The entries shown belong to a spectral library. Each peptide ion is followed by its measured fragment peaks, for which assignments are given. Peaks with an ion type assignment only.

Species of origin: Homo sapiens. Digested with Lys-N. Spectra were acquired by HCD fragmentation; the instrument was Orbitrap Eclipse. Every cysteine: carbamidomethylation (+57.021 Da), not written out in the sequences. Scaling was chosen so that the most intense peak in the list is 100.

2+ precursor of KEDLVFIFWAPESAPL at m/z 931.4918
• 229.154(100) = y2
• 1249.661(24) = b10
• 845.475(16) = b7
• 296.124(13) = int. PES-H2O
• 613.319(12) = y6
• 385.171(12) = int. APES
• 992.544(10) = b8
• 227.102(10) = int. PE
• 585.323(10) = b5
• 732.390(9) = b6
• 314.134(8) = int. PES
• 1178.621(8) = b9
• 159.092(6) = immonium W
• 120.081(5) = immonium F
• 300.192(4) = y3
• 684.354(4) = y7
• 557.329(4) = a5
• 817.480(4) = a7
• 1633.830(4) = b14
• 665.349(3) = b11-NH3^2+
• 169.097(3) = int. AP
• 405.194(3) = int. FWA
• 199.107(3) = int. PE-CO
• 704.392(3) = a6
• 141.102(2) = int. AP-CO
• 486.252(2) = b4
• 475.254(2) = int. DLVF
• 567.312(2) = b5-H2O
• 964.544(2) = a8
• 595.309(2) = y6-H2O
• 827.462(2) = b7-H2O
• 334.155(2) = int. FW
• 1222.669(2) = a10 iso1
• 298.140(2) = int. APE
• 328.186(2) = int. DLV
• 1231.647(2) = b10-H2O
• 1615.805(1) = b14-H2O
• 373.170(1) = b3
• 714.380(1) = b6-H2O
• 258.145(1) = b2
• 468.243(1) = b4-H2O
• 1221.665(1) = a10
• 408.229(1) = int. FIF
• 261.160(1) = int. FI
• 355.162(1) = b3-H2O
• 358.162(1) = int. EDL
• 594.307(1) = int. FIFW
Chance of being right: 0.99

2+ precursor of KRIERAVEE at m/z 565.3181
• 556.805(100) = prec-NH3^2+
• 491.792(43) = b8^2+
• 845.434(36) = y7
• 259.091(23) = y2-H2O
• 556.316(20) = prec-H2O^2+
• 836.508(19) = b7-NH3
• 483.278(15) = b8-NH3^2+
• 737.441(13) = b6-NH3
• 603.307(11) = y5
• 342.218(10) = b5^2+
• 427.272(10) = b7^2+
• 984.506(10) = y8-NH3
• 268.176(9) = b2-NH3
• 527.329(9) = b4
• 418.757(9) = b7-NH3^2+
• 369.223(9) = b6-NH3^2+
• 148.060(8) = y1
• 377.737(7) = b6^2+
• 285.202(5) = b2
• 277.101(5) = y2
• 965.559(5) = b8-NH3
Chance of being right: 0.99

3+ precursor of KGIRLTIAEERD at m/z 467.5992
• 636.846(100) = y11^2+
• 619.262(30) = y5
• 461.923(23) = prec-NH3^3+
• 419.186(13) = y3
• 548.227(10) = y4
• 608.331(10) = y10^2+
• 652.412(8) = b6-NH3
• 732.352(7) = y6
• 326.710(5) = b6-NH3^2+
• 290.146(3) = y2
• 335.221(3) = b6^2+
• 833.393(3) = y7
• 551.793(3) = y9^2+
• 669.437(3) = b6
• 141.102(2) = b3-H2O^2+
• 530.218(2) = y4-H2O
• 483.291(2) = b9-NH3^2+
• 782.512(2) = b7
Chance of being right: 0.99